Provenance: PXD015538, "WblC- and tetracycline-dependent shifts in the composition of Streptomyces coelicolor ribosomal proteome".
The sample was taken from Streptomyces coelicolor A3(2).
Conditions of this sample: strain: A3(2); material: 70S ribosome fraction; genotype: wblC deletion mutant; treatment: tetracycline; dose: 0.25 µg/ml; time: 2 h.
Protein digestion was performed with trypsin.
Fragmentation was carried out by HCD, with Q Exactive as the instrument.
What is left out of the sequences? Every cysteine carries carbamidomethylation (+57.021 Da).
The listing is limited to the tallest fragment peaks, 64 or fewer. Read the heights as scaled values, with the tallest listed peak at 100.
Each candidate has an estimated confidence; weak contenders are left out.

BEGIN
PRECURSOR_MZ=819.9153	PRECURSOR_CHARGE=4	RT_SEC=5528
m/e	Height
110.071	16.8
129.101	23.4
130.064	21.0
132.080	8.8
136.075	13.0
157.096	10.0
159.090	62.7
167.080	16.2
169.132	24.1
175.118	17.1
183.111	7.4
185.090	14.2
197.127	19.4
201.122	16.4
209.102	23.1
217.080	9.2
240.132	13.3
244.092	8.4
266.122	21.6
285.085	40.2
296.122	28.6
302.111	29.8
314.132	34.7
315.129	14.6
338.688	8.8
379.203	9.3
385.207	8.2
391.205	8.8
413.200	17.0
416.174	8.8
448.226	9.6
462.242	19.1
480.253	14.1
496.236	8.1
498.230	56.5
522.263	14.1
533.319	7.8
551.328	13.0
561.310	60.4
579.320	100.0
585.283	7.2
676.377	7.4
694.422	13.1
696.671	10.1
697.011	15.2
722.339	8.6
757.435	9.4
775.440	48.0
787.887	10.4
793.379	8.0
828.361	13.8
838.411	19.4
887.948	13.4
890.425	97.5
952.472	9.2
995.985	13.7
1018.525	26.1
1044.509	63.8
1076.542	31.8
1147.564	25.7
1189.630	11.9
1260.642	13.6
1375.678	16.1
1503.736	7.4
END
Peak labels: y1 at 175.118 | y4 at 522.263 | y6 at 722.339 | y7 at 793.379 | y8 at 890.425 | y9 at 1018.525 | y10 at 1147.564 | y11 at 1260.642 | y12 at 1375.678 | y13 at 1503.736 | y14++ at 787.887 | y15++ at 838.411 | y16++ at 887.948 | y17++ at 952.472 | y18++ at 995.985 | y19++ at 1044.509 | y19+++ at 696.671 | b2 at 209.102 | b3 at 266.122 | b4 at 379.203 | b5 at 480.253 | b6 at 579.320 | b7 at 676.377 | b7++ at 338.688 | b8 at 775.440 | b10 at 1076.542 | b11 at 1189.630 | b5-H2O at 462.242 | b6-H2O at 561.310 | b8-H2O at 757.435 | a6 at 551.328 | int(PS-CO) at 157.096 | int(PS-H2O) at 167.080 | int(VP-CO) at 169.132 | int(TV-H2O) at 183.111 | int(PS) at 185.090 | int(VP) at 197.127 | int(TV) at 201.122 | int(SE) at 217.080 | int(PAA) at 240.132 | int(QD) at 244.092 | int(PSE-H2O) at 296.122 | int(WD) at 302.111 | int(PSE) at 314.132 | int(AQD) at 315.129 | int(DLPS) at 413.200 | int(TAQD) at 416.174 | int(PVWD) at 498.230 | int(PSEVTA) at 585.283 | imm. H at 110.071 | imm. W at 159.090 | y19+++ M+1 at 697.011
Proposed peptide: AHGLTVPVWDLPSEVTAQDIEKPAAEFAER
Confidence in the match: very high, 99%
Modified residues: none; Elemental formula: C147H226N38O47; Calculated mass: 3275.6463 Da; Backbone bonds with an ion: 24 of 29; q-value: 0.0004; From protein: DUF5926 domain-containing protein (SCO3974, Q93J33); Protein positions: 262-291; Taxon: Streptomyces coelicolor; Measured neutral mass: 3275.632 Da